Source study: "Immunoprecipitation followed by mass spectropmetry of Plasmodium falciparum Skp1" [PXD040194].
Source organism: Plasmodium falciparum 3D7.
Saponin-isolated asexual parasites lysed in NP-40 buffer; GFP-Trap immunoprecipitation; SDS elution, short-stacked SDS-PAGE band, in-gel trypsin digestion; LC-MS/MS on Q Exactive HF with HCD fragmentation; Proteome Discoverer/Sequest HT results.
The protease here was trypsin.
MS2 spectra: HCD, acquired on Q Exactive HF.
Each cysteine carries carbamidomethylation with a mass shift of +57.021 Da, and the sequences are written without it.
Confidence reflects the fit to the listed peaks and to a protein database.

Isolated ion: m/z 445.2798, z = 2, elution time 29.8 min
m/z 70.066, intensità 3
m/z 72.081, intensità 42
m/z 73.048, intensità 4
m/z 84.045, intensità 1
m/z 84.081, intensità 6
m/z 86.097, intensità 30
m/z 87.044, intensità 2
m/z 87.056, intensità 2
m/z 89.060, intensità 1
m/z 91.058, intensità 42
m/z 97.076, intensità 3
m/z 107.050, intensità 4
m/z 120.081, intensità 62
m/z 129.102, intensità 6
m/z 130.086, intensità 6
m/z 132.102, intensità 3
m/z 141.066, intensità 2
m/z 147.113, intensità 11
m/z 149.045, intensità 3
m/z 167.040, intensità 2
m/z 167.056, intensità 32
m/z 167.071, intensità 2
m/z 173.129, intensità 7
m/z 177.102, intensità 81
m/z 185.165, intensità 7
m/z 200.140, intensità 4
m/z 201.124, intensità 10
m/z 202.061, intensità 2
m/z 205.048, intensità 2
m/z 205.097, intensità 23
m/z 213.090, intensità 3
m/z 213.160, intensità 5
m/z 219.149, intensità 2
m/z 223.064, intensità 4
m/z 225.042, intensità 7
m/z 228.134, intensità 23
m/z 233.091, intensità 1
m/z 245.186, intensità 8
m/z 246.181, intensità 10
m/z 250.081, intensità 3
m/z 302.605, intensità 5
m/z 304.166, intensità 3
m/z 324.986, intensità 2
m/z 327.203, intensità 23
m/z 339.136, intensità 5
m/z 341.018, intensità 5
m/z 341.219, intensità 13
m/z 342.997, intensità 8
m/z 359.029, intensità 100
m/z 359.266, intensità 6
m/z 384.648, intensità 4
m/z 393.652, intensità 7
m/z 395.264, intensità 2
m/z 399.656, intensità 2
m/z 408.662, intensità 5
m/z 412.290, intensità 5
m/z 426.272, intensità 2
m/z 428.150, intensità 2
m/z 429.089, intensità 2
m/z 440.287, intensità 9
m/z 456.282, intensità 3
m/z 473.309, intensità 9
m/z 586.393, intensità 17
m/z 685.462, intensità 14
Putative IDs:
* GFVLNLVK, near certain, 99%
Elemental formula: C43H72N10O10; Error: +2.0 ppm; Cleavages seen: 6 of 7; Neutral mass: 888.545 Da
Explained peaks:
ion	m/z
y1	147.113
y2	246.181
y3	359.266
y4	473.309
y5	586.393
y6	685.462
b2	205.097
b3	304.166
y1-H2O	129.102
y1-NH3	130.086
y4-NH3	456.282
a2	177.102
internal VL-CO	185.165
internal LN-CO	200.140
internal VL	213.160
internal LN	228.134
internal VLN	327.203
internal LNL	341.219
internal VLNL	440.287
imm V	72.081
imm K-NH3	84.081
imm L/I	86.097
imm N	87.056
imm F	120.081